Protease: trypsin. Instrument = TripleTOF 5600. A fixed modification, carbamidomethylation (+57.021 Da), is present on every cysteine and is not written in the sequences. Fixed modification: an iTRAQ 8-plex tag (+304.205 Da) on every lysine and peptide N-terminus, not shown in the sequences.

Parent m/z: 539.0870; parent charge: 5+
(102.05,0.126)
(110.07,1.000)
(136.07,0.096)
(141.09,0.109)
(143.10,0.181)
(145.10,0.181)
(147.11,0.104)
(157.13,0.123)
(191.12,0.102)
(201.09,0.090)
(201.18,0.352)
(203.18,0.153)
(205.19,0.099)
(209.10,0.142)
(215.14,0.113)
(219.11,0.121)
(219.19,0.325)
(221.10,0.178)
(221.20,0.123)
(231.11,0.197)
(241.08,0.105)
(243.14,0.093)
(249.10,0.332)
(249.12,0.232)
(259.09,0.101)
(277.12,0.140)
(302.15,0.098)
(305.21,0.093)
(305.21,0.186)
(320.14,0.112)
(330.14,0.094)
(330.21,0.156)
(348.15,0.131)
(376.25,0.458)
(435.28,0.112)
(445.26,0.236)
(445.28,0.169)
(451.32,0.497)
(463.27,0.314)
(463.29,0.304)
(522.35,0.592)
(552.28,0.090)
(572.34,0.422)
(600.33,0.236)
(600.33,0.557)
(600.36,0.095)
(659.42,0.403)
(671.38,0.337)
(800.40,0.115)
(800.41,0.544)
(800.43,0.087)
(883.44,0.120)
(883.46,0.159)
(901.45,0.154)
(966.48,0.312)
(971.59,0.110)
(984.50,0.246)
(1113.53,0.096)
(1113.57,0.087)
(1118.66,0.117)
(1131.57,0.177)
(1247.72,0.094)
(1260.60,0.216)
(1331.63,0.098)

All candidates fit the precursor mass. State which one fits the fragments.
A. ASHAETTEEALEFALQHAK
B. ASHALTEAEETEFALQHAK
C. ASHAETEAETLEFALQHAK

A, which is ASHAETTEEALEFALQHAK. Matched b and y ion counts: 16 for A, 11 for B and 14 for C.

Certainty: 0.99
Fragment matches: 102.05 imm(E), 110.07 imm(H), 191.12 internal-FA-CO, 201.09 internal-AE, 209.10 internal-HA, 219.11 internal-FA, 241.08 internal-EE-H2O, 243.14 internal-LE, 249.12 internal-EF-CO, 259.09 internal-EE, 277.12 internal-EF, 330.14 internal-EFA-H2O, 330.21 y3++, 348.15 internal-EFA, 376.25 b1, 435.28 a2, 445.28 b2-H2O, 451.32 y1, 463.29 b2, 522.35 y2, 572.34 a3, 600.33 b3, 659.42 y3, 671.38 b4, 800.43 b5, 883.46 b6-H2O, 901.45 b6, 971.59 y6, 984.50 b7-H2O, 1113.53 b8-H2O, 1118.66 y7, 1131.57 b8, 1247.72 y8, 1260.60 b9, 1331.63 b10